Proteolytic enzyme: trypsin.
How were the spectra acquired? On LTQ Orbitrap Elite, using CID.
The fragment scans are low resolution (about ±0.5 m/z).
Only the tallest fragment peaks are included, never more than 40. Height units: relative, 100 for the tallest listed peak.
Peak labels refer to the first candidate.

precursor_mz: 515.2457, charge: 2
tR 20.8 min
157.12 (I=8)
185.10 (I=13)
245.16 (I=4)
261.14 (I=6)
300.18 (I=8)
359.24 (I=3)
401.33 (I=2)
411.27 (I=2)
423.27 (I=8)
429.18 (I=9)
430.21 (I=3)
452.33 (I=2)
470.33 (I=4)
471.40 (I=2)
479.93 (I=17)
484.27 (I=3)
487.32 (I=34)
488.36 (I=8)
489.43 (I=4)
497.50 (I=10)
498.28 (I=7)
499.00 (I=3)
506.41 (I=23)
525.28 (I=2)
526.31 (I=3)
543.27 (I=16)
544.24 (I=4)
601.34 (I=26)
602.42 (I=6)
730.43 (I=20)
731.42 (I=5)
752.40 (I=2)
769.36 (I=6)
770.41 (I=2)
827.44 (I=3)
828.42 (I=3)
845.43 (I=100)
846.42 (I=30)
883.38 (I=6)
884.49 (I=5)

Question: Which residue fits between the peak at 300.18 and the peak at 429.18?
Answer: The two peaks differ by 129.00; this matches glutamate (E), residue mass 129.04.

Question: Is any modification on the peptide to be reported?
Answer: Nope.

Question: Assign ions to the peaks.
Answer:
a2: 157.12
b2: 185.10
y2: 261.14
b3: 300.18
b4-H2O: 411.27
y7^2+: 423.27
b4: 429.18
b4 13C: 430.21
y4-NH3: 470.33
y8^2+: 479.93
y4: 487.32
y4 13C: 488.36
parent-H2O^2+: 506.41
b5-H2O: 525.28
b5-NH3: 526.31
b5: 543.27
b5 13C: 544.24
y5: 601.34
y5 13C: 602.42
y6: 730.43
y6 13C: 731.42
b7-NH3: 752.40
b7: 769.36
b7 13C: 770.41
y7-H2O: 827.44
y7: 845.43
y7 13C: 846.42
b8: 883.38

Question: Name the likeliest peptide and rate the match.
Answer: ALDENPENK
Certainty: 99%

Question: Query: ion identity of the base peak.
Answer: You are looking at y7 at m/z 845.43, which corresponds to the last 7 residues (DENPENK), charge 1+.

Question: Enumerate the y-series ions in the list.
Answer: y2, y4, y5, y6, y7 and y8.

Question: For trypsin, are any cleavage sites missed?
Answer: Count: 0.